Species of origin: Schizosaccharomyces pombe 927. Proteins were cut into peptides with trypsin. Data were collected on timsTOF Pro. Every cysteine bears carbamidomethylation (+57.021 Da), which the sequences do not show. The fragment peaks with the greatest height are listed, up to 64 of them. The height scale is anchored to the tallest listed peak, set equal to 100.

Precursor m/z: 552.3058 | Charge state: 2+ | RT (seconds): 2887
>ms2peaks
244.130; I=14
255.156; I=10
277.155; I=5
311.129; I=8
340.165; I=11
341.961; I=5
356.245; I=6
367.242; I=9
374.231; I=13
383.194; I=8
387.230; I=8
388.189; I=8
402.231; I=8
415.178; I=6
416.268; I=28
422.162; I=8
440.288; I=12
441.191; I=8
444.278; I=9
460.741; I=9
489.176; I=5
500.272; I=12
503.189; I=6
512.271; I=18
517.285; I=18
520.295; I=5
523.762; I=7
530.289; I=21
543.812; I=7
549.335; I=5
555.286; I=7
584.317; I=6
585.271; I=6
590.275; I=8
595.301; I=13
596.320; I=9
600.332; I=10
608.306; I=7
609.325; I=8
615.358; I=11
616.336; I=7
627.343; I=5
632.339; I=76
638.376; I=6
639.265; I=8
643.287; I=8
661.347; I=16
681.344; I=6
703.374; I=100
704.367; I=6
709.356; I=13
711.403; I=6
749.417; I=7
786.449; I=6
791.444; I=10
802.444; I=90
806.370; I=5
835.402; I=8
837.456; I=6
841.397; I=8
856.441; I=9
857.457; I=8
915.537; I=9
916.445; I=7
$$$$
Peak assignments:
y4	416.268
y6 +TD	632.339
y7 +A	703.374
y8 +V	802.444
y9 +L	915.537
y10-17^2	500.272
Likeliest peptide: STLVATDVAAR (99%)
Chemical formula: C46H82N14O17
Mass error: -1.1 ppm
Bond coverage: 5 of 10